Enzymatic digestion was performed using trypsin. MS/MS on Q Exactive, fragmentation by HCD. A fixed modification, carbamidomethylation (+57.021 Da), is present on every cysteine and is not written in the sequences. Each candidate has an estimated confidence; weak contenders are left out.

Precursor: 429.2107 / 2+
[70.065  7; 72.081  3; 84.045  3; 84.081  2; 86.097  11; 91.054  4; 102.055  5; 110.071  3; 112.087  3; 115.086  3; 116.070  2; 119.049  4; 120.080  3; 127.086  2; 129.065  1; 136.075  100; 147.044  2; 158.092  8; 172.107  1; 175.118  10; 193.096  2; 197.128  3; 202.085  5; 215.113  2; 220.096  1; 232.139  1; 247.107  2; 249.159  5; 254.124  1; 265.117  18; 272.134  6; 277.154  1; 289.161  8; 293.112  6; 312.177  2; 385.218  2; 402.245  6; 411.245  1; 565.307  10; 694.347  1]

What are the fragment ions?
[(136.075, "immonium Y"), (265.117, "a(2)"), (86.097, "immonium L/I"), (175.118, "y(1)"), (565.307, "y(5)"), (289.161, "y(3)"), (158.092, "y(1)-NH3"), (402.245, "y(4)"), (293.112, "b(2)"), (272.134, "y(3)-NH3"), (249.159, "int. YL-CO"), (102.055, "immonium E"), (112.087, "immonium R-NH3"), (84.045, "immonium E-H2O"), (215.113, "y(2)-NH3"), (385.218, "y(4)-NH3"), (694.347, "y(6)"), (277.154, "int. YL"), (232.139, "y(2)")]

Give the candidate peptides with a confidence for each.
YEYLGGR
How sure: 0.99

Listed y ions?
y1, y2, y3, y4, y5 and y6.

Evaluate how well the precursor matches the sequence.
-1.2 ppm, based on a calculated m/z of 429.2112.

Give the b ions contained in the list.
b2.

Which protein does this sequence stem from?
Plasminogen (PLG, A0ABM5DNG9), residues 756 to 762.